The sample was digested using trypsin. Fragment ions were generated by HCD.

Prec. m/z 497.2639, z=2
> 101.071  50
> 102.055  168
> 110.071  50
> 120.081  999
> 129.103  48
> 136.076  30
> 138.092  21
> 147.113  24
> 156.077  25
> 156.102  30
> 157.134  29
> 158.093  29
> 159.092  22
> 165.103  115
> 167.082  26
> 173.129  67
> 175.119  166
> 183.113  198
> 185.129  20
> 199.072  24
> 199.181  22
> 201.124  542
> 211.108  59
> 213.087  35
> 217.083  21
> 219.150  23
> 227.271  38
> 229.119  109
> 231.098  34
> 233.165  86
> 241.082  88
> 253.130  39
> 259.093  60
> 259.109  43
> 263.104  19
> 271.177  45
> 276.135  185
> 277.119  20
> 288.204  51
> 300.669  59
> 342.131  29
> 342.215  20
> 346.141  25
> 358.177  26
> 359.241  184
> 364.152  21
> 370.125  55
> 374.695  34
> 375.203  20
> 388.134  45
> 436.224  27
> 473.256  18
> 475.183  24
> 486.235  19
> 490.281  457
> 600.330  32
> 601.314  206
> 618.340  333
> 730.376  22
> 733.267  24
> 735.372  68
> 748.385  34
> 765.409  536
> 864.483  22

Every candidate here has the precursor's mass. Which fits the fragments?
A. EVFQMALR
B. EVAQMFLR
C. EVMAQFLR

Answer A: EVFQMALR. Totals of matched b and y ions: 8 for A, 5 for B and 5 for C.

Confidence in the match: very strong
Peaks accounted for: imm F at 120.081, a2 at 201.124, y6 at 765.409, y4 at 490.281, y5 at 618.340, y5-NH3 at 601.314, int. FQ at 276.135, y3 at 359.241, a1 at 102.055, y1 at 175.119, b2 at 229.119, b2-H2O at 211.108, y2 at 288.204, imm Q at 101.071, y2-NH3 at 271.177, y6-NH3^2 at 374.695, y6-NH3 at 748.385, int. AL-CO at 157.134, y1-NH3 at 158.093, b3-H2O at 358.177, y7 at 864.483, int. VFQ at 375.203, y3-NH3 at 342.215, int. AL at 185.129, b4-H2O at 486.235, y4-NH3 at 473.256